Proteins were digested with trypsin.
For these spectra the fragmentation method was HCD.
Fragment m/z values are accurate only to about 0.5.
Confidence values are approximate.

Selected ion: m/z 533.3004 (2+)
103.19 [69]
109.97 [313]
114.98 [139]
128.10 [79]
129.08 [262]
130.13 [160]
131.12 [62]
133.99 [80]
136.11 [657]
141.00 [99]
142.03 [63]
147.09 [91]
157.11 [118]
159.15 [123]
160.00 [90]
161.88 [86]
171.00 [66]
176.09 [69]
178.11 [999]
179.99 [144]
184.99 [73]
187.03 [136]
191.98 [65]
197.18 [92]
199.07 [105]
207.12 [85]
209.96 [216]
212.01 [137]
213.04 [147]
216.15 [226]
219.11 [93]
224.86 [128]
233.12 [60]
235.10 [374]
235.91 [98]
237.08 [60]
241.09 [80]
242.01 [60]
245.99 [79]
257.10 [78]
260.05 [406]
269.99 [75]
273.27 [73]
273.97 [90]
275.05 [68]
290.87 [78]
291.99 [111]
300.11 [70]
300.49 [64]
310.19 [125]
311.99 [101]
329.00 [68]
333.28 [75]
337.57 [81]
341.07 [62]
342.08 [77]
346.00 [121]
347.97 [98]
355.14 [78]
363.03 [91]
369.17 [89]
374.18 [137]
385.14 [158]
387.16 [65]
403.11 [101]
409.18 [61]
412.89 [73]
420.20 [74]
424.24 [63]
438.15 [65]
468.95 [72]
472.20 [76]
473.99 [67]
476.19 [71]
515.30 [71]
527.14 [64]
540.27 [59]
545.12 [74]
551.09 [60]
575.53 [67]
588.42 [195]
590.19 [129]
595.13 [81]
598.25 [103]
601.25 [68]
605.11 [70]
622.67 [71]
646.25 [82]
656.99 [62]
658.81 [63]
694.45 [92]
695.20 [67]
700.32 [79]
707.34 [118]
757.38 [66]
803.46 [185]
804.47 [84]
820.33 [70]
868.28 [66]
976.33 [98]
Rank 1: no reliable match
Measured neutral mass: 1064.586 Da